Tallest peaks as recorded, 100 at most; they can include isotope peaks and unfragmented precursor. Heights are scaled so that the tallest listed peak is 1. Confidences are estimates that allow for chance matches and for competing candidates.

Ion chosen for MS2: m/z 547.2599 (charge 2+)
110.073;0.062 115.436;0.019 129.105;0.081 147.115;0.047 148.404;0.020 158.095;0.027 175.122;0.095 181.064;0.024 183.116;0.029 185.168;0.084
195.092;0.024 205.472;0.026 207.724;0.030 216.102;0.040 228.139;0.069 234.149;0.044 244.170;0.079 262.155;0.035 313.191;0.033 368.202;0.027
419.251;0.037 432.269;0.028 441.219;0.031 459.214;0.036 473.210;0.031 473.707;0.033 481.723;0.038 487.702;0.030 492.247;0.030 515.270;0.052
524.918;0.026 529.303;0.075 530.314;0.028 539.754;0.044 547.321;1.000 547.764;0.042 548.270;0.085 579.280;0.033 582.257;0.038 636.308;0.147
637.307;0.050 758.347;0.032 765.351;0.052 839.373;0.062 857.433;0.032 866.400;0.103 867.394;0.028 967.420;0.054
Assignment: LNTEGSGSGSGK
P(correct): 90%
Competing matches: none
Modified residues: none | Formula: C42H72N14O20 | Theoretical neutral mass: 1092.5047 Da | Precursor mass error: +0.5 ppm | Intensity explained: 20% | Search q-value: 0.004 | Order not shown by the fragments: L1-N2, G7-G11
Assignments: y8 at 636.308, y10 at 866.400, y1-H2O at 129.105, b2 at 228.139, y9 at 765.351, y8 isotope at 637.307, y1 at 147.115, y11-H2O²⁺ at 481.723, y7 at 579.280, y6 at 492.247

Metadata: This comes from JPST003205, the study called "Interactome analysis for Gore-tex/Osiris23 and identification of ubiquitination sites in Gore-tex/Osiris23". The origin of the sample is Drosophila melanogaster. Conditions of this sample: strain: Schneider 2 (S2) cells; material: cultured cells; medium: Sf-900II serum-free medium. Proteins were subjected to digestion with trypsin.